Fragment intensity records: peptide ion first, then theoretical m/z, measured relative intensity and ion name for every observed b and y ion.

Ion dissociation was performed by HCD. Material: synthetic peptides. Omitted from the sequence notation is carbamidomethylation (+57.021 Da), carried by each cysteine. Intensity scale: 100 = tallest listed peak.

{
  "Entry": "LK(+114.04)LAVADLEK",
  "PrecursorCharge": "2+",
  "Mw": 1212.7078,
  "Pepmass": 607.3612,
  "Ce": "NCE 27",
  "moz": [858.493, 745.409, 356.229, 550.819, 469.313, 575.304, 674.372, 389.239, 147.113, 639.419, 540.350, 825.483, 276.155, 504.266, 1067.609, 710.456, 938.567, 1100.631, 413.245],
  "intensity": [100, 45, 38, 37, 19, 19, 16, 11, 8, 8, 7, 7, 6, 6, 4, 3, 3, 3, 1],
  "ann": ["y8", "y7", "b2", "y9²⁺", "b3", "y5", "y6", "y3", "y1", "b5", "b4", "b7", "y2", "y4", "b9", "b6", "b8", "y9", "b7²⁺"]
}

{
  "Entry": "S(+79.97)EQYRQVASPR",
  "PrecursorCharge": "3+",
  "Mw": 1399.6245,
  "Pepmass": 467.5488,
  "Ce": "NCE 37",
  "moz": [272.172, 175.119, 359.204, 430.241, 552.799, 488.770, 617.320],
  "intensity": [100, 47, 8, 8, 8, 5, 3],
  "ann": ["y2", "y1", "y3", "y4", "y9²⁺", "y8²⁺", "y10²⁺"]
}

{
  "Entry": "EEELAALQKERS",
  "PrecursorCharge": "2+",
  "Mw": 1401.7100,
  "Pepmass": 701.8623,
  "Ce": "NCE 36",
  "moz": [902.505, 831.468, 760.431, 259.092, 388.135, 647.347, 1015.589, 519.289, 1144.632, 262.151, 391.194, 451.756, 416.238, 508.298, 572.820, 501.219, 572.256, 380.719, 637.341, 643.293, 649.341, 1273.675],
  "intensity": [100, 83, 51, 44, 40, 40, 31, 24, 19, 15, 12, 10, 8, 8, 6, 5, 4, 3, 3, 3, 2, 1],
  "ann": ["y8", "y7", "y6", "b2", "b3", "y5", "y9", "y4", "y10", "y2", "y3", "y8²⁺", "y7²⁺", "y9²⁺", "y10²⁺", "b4", "b5", "y6²⁺", "y11²⁺", "b6", "b11²⁺", "y11"]
}

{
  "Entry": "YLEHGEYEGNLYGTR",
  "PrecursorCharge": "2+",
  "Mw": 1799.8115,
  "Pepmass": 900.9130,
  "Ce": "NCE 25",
  "moz": [698.318, 1258.570, 762.839, 892.384, 1072.506, 543.256, 780.400, 729.320, 763.333, 909.442, 1395.629, 819.381, 1201.548, 1021.426, 333.188, 600.278, 496.251, 277.155, 1524.671, 1192.491, 1305.575, 1525.659, 609.336, 175.119, 406.197, 723.378, 1468.638],
  "intensity": [100, 73, 42, 38, 26, 22, 18, 16, 15, 14, 14, 13, 13, 10, 8, 8, 7, 6, 6, 4, 4, 4, 3, 2, 2, 2, 2],
  "ann": ["y12²⁺", "y11", "y13²⁺", "b7", "y9", "b4", "y7", "b6", "b13²⁺", "y8", "y12", "y14²⁺", "y10", "b8", "y3", "b5", "y4", "b2", "y13", "b10", "b11", "b13", "y5", "y1", "b3", "y6", "b12"]
}

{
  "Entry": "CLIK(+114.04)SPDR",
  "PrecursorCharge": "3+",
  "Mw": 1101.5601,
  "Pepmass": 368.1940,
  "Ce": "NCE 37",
  "moz": [387.206, 175.119, 474.231, 274.122, 290.146, 194.103, 716.376, 237.619],
  "intensity": [100, 97, 80, 49, 24, 12, 10, 2],
  "ann": ["b3", "y1", "y4", "b2", "y2", "y3²⁺", "b5", "y4²⁺"]
}

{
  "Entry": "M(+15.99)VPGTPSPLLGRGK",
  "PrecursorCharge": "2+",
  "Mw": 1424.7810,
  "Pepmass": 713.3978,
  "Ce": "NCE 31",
  "moz": [590.346, 1179.684, 924.562, 247.111, 740.478, 462.785, 417.257, 1082.632, 502.233, 513.309, 147.113, 370.742, 827.510, 344.164, 530.341, 541.819, 1025.610, 414.259, 639.880],
  "intensity": [100, 73, 56, 23, 14, 10, 8, 8, 5, 5, 4, 4, 4, 3, 3, 3, 3, 1, 1],
  "ann": ["y12²⁺", "y12", "y9", "b2", "y7", "y9²⁺", "y4", "y11", "b5", "y10²⁺", "y1", "y7²⁺", "y8", "b3", "y5", "y11²⁺", "y10", "y8²⁺", "y13²⁺"]
}

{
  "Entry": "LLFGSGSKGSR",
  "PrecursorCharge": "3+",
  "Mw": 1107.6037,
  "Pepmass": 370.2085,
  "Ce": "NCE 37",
  "moz": [735.374, 319.172, 591.321, 678.353, 368.191, 339.680, 447.267, 534.299, 175.119, 296.164, 267.653, 882.443, 441.725, 227.175, 262.151, 224.137],
  "intensity": [100, 61, 44, 40, 36, 32, 31, 24, 23, 22, 10, 10, 9, 6, 6, 5],
  "ann": ["y8", "y3", "y6", "y7", "y8²⁺", "y7²⁺", "y4", "y5", "y1", "y6²⁺", "y5²⁺", "y9", "y9²⁺", "b2", "y2", "y4²⁺"]
}

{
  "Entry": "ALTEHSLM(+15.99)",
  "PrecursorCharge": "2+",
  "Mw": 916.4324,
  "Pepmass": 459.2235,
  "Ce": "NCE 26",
  "moz": [733.319, 166.053, 185.128, 423.705, 752.394, 367.163, 503.228, 632.271, 846.403, 639.310, 279.137, 366.169, 286.176, 552.278],
  "intensity": [100, 35, 24, 9, 9, 8, 8, 7, 5, 4, 3, 3, 2, 2],
  "ann": ["y6", "y1", "b2", "y7²⁺", "b7", "y6²⁺", "y4", "y5", "y7", "b6", "y2", "y3", "b3", "b5"]
}

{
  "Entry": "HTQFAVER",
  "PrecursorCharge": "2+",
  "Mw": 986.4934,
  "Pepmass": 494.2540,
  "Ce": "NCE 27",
  "moz": [850.442, 749.394, 239.114, 621.336, 175.119, 474.267, 813.389, 684.346, 367.172, 403.230, 425.725, 514.241, 585.278, 304.162],
  "intensity": [100, 97, 73, 37, 24, 14, 7, 5, 4, 4, 4, 4, 4, 3],
  "ann": ["y7", "y6", "b2", "y5", "y1", "y4", "b7", "b6", "b3", "y3", "y7²⁺", "b4", "b5", "y2"]
}

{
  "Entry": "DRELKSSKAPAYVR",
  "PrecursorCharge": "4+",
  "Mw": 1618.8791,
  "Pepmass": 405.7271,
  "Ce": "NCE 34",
  "moz": [508.288, 437.251, 303.174, 605.341, 401.178, 175.119, 274.187, 514.262, 472.762, 489.772, 339.189, 272.135, 676.378, 642.357, 365.198, 371.540, 408.714, 446.256, 592.325, 402.740, 395.219, 407.243, 553.819, 201.093, 219.129, 338.692, 369.549, 816.421, 321.682, 556.807, 729.389, 804.473],
  "intensity": [100, 79, 69, 64, 49, 48, 30, 28, 27, 23, 18, 14, 14, 9, 8, 6, 5, 5, 5, 4, 3, 3, 3, 2, 2, 2, 2, 2, 1, 1, 1, 1],
  "ann": ["y4", "y3", "y5²⁺", "y5", "b3", "y1", "y2", "b4", "b8²⁺", "y9²⁺", "b9³⁺", "b2", "y6", "b5", "b6²⁺", "b10³⁺", "b7²⁺", "y8²⁺", "b11²⁺", "y7²⁺", "b11³⁺", "y11³⁺", "y10²⁺", "b3²⁺", "y3²⁺", "y6²⁺", "y10³⁺", "b7", "b5²⁺", "b10²⁺", "b6", "y7"]
}

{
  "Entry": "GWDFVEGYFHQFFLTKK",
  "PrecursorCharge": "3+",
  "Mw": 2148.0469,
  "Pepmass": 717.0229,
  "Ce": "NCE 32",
  "moz": [244.108, 359.135, 953.480, 772.898, 822.433, 708.377, 895.967, 1048.594, 275.208, 376.255, 147.113, 783.476, 911.535, 1195.662, 524.801, 489.340, 598.335, 636.408, 1415.747, 506.203, 679.866, 1544.790, 605.272, 1358.726],
  "intensity": [100, 58, 58, 44, 41, 37, 34, 19, 17, 17, 14, 13, 13, 13, 11, 10, 10, 9, 9, 7, 6, 6, 4, 3],
  "ann": ["b2", "b3", "y15²⁺", "y12²⁺", "y13²⁺", "y11²⁺", "y14²⁺", "y8", "y2", "y3", "y1", "y6", "y7", "y9", "y8²⁺", "y4", "y9²⁺", "y5", "y11", "b4", "y10²⁺", "y12", "b5", "y10"]
}

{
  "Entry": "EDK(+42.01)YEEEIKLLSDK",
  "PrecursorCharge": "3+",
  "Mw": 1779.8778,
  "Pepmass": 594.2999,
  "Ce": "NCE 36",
  "moz": [575.340, 703.435, 349.172, 683.859, 462.256, 147.113, 1074.604, 602.327, 816.519, 262.140, 945.562, 415.182, 537.806, 1203.647, 352.221, 408.763, 473.284, 1366.710],
  "intensity": [100, 84, 80, 78, 59, 53, 49, 46, 44, 39, 33, 27, 24, 22, 16, 12, 9, 4],
  "ann": ["y5", "y6", "y3", "y11²⁺", "y4", "y1", "y9", "y10²⁺", "y7", "y2", "y8", "b3", "y9²⁺", "y10", "y6²⁺", "y7²⁺", "y8²⁺", "y11"]
}